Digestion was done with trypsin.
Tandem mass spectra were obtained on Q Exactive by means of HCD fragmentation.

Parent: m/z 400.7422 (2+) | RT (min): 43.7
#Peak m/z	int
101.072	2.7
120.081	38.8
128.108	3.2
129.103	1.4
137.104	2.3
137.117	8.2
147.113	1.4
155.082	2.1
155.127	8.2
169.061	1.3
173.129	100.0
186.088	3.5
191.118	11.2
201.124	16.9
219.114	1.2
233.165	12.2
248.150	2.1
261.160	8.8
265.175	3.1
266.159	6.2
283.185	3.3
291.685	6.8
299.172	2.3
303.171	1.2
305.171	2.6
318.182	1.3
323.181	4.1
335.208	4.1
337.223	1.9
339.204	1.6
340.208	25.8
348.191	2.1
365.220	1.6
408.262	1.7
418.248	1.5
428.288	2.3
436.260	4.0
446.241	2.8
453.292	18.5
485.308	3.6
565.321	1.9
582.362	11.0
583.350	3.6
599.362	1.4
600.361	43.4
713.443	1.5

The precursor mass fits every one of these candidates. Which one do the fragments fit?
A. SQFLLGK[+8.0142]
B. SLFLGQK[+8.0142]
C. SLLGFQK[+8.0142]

SLFLGQK[+8.0142], choice B. Ion matches (b and y): 2 for A, 8 for B and 5 for C.

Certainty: 0.99
Peak assignments: a2 173.13; y5 600.36; immonium F 120.08; y3 340.21; y4 453.29; b2 201.12; int. LF-28 233.17; int. LF 261.16; y1-18 137.12; y1 155.13; y2-17 266.16; y3-17 323.18; int. GQ 186.09; y2 283.19; y2-18 265.18; int. FLGQ 446.24; immonium Q 101.07; int. LGQ 299.17; b3 348.19; y6 713.44; int. FLG 318.18